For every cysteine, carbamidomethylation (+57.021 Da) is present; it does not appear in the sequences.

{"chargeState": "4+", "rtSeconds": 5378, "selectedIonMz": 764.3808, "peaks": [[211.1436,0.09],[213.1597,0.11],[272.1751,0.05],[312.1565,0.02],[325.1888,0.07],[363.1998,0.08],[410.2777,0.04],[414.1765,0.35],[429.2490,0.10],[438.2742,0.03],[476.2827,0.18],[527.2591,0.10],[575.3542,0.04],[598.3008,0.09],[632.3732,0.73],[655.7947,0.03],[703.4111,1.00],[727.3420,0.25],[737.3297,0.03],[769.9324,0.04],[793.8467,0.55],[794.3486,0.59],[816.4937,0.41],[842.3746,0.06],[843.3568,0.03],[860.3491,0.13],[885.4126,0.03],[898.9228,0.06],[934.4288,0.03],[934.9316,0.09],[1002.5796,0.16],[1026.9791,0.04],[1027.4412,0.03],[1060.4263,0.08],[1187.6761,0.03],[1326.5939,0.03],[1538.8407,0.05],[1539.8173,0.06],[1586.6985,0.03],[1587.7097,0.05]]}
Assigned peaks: 363.20 -> y3 | 476.28 -> y4 | 575.35 -> y5 | 632.37 -> y6 | 703.41 -> y7 | 816.49 -> y8 | 1002.58 -> y9 | 1187.68 -> y11 | 414.18 -> b3 | 527.26 -> b4 | 598.30 -> b5 | 727.34 -> b6 | 1586.70 -> b13 | 793.85 -> b13^2 | 842.37 -> b14^2 | 898.92 -> b15^2 | 934.43 -> b16^2 | 1026.98 -> b18^2 | 211.14 -> internal-PL | 213.16 -> internal-VL | 325.19 -> internal-NPL | 794.35 -> b13^2 M+1 | 1587.71 -> b13 M+1
ID: FEHIAEPGCHFFNPLAGQWLAGVLSTR
Assignment confidence: 99%
Chemical formula: C141H204N38O37S | Monoisotopic mass: 3053.4970 Da | Mass error: -1.0 ppm | Bond coverage: 15 of 26 | Source protein: Hypersensitive-induced response protein 4 (HIR4, Q9FHM7)

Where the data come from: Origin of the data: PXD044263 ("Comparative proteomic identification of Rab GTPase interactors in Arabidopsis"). Origin (species): Arabidopsis thaliana. Recorded for this sample: strain: Col-0; material: roots; treatment: naphthyl acetic acid; dose: 5 µM; time: 3 days after treatment (17 days growth); medium: 0.3x Murashige and Skoog, 1% sucrose, liquid; extract: anti-GFP co-immunoprecipitation of crosslinked microsomes. Protease for the digest: trypsin. Tandem mass spectra were obtained on Q Exactive.